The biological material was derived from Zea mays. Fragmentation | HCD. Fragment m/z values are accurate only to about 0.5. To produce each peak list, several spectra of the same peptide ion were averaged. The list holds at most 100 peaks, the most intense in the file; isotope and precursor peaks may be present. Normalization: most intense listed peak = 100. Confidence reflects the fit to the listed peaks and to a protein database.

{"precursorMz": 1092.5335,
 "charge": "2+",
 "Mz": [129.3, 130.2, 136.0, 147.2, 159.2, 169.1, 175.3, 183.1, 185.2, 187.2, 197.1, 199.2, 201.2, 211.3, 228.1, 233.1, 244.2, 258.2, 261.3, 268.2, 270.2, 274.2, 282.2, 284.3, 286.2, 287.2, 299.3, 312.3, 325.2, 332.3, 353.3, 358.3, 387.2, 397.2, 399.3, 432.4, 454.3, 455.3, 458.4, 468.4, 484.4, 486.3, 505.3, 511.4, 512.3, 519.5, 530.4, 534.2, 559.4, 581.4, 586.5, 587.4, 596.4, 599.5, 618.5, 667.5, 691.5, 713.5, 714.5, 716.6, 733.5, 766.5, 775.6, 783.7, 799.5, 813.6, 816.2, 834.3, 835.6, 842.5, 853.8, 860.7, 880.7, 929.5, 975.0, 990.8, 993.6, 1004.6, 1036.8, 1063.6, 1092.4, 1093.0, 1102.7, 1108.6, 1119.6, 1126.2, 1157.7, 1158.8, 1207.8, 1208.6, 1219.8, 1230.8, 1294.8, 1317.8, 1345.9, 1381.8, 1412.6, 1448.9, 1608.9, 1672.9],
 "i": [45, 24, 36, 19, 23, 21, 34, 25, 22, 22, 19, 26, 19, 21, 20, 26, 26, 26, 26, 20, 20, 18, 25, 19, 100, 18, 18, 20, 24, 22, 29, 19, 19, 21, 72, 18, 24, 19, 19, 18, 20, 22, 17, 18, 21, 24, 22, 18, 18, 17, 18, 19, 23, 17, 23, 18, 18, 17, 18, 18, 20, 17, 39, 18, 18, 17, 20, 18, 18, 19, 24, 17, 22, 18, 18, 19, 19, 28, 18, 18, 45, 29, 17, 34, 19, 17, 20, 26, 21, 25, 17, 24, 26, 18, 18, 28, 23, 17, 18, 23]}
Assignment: DGILIC(+57.02)MSSVDLM(+15.99)DVTTVAK
Confidence: very strong, 99%
Modified residues: carbamidomethylation on C6 and oxidation on M13 | Formula: C91H158N22O33S3 | Share of listed intensity explained: 23% | Bond coverage: 12 of 19
Annotated peaks:
147.2 y1
519.5 y5
618.5 y6
733.5 y7
993.6 y9
1108.6 y10
1207.8 y11
1294.8 y12
1381.8 y13
691.5 y13++
1672.9 y15
286.2 b3
399.3 b4
512.3 b5
299.3 y3-H2O
268.2 b3-H2O
258.2 a3
484.4 a5